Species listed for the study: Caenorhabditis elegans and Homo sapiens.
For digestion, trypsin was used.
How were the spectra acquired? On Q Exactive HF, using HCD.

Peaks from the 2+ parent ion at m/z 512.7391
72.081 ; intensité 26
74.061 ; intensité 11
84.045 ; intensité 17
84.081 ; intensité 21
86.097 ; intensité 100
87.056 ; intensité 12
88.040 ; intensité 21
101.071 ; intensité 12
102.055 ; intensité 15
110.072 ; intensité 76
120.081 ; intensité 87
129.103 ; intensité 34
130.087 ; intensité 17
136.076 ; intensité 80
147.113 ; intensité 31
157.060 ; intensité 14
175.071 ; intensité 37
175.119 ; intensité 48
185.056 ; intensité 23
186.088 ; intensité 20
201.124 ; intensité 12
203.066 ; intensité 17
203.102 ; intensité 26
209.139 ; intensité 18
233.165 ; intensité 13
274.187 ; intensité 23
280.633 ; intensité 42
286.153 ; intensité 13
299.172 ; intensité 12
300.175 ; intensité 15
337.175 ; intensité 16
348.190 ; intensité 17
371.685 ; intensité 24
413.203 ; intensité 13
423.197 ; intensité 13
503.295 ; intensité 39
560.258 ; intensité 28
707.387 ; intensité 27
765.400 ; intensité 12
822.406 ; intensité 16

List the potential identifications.
  DSDGFSIQR	99%

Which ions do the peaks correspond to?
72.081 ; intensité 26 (none)
74.061 ; intensité 11 (none)
84.045 ; intensité 17 (Imm-Q-NH3)
84.081 ; intensité 21 (none)
86.097 ; intensité 100 (Imm-L/I)
87.056 ; intensité 12 (none)
88.040 ; intensité 21 (a1)
101.071 ; intensité 12 (Imm-Q)
102.055 ; intensité 15 (none)
110.072 ; intensité 76 (none)
120.081 ; intensité 87 (Imm-F)
129.103 ; intensité 34 (none)
130.087 ; intensité 17 (none)
136.076 ; intensité 80 (none)
147.113 ; intensité 31 (none)
157.060 ; intensité 14 (none)
175.071 ; intensité 37 (a2)
175.119 ; intensité 48 (y1)
185.056 ; intensité 23 (b2-H2O)
186.088 ; intensité 20 (none)
201.124 ; intensité 12 (none)
203.066 ; intensité 17 (b2)
203.102 ; intensité 26 (none)
209.139 ; intensité 18 (none)
233.165 ; intensité 13 (none)
274.187 ; intensité 23 (none)
280.633 ; intensité 42 (none)
286.153 ; intensité 13 (y2-NH3)
299.172 ; intensité 12 (none)
300.175 ; intensité 15 (none)
337.175 ; intensité 16 (none)
348.190 ; intensité 17 (int. FSI)
371.685 ; intensité 24 (none)
413.203 ; intensité 13 (none)
423.197 ; intensité 13 (none)
503.295 ; intensité 39 (y4)
560.258 ; intensité 28 (none)
707.387 ; intensité 27 (y6)
765.400 ; intensité 12 (none)
822.406 ; intensité 16 (y7)

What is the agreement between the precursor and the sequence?
+1.5 ppm, based on a calculated m/z of 512.7383.

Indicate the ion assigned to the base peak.
Identity of m/z 86.097: Imm-L/I - the immonium ion of leucine or isoleucine.

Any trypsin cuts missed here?
There are none.

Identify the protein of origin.
Clc-like protein (nsy-4, Q9N419, Caenorhabditis elegans), residues 222 to 230.